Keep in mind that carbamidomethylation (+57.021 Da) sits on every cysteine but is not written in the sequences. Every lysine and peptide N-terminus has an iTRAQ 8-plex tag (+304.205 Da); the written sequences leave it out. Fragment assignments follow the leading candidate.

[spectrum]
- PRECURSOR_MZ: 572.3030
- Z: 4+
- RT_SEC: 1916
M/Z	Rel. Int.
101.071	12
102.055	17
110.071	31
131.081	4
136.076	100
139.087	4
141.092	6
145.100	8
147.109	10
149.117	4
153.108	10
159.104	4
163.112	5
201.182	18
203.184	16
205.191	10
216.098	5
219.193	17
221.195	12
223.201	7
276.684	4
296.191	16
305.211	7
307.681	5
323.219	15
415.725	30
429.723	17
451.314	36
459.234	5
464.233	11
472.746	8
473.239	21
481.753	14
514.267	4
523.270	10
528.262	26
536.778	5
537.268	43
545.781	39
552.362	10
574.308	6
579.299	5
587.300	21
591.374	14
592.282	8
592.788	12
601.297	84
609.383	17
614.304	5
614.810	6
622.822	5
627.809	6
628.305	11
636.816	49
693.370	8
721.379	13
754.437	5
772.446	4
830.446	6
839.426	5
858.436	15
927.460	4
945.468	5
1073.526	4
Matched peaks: no assignments
Rank 1: not identified
Precursor neutral mass: 2285.183 Da

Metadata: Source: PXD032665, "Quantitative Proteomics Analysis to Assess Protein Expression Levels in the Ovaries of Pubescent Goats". The sample analysed here came from Capra hircus. Sample conditions: strain: Anhui white goat; material: ovary; itraq mix: prepubertal and pubertal ovaries. Proteins were cut into peptides with trypsin. Run on Q Exactive HF.